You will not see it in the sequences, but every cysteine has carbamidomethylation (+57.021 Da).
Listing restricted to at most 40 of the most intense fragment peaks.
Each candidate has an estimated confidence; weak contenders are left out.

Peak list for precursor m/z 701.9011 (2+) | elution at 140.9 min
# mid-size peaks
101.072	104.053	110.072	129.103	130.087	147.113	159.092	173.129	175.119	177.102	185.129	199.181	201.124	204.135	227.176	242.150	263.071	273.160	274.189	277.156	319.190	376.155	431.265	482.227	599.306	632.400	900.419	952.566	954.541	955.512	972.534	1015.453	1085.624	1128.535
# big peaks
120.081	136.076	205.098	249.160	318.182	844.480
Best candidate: GFIIQPDSSIVVK
ID confidence: 0.99
Other possibilities: none found
PTMs: none; Formula: C65H107N15O19; Theoretical neutral mass: 1401.7868 Da; Precursor mass error: +0.6 ppm; Intensity explained: 61%; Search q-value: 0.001; Residues the ladder does not order: G1-F2, P6-D7, S8-V12
Assigned peaks: [(147.11, "y(1)"), (632.40, "y(6)"), (844.48, "y(8)"), (972.53, "y(9)"), (1085.62, "y(10)"), (205.10, "b(2)"), (318.18, "b(3)"), (431.27, "b(4)"), (129.10, "y(1)-18"), (130.09, "y(1)-17"), (955.51, "y(9)-17"), (177.10, "a(2)"), (173.13, "internal SI-28"), (199.18, "internal II-28"), (201.12, "internal SI"), (227.18, "internal II"), (242.15, "internal IQ"), (599.31, "internal PDSSIV"), (101.07, "imm(Q)"), (120.08, "imm(F)")]

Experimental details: Sample details: organism: Gallus gallus; fraction: high-pH fraction 7. The protease here was trypsin. Spectra were recorded on Q Exactive using HCD fragmentation.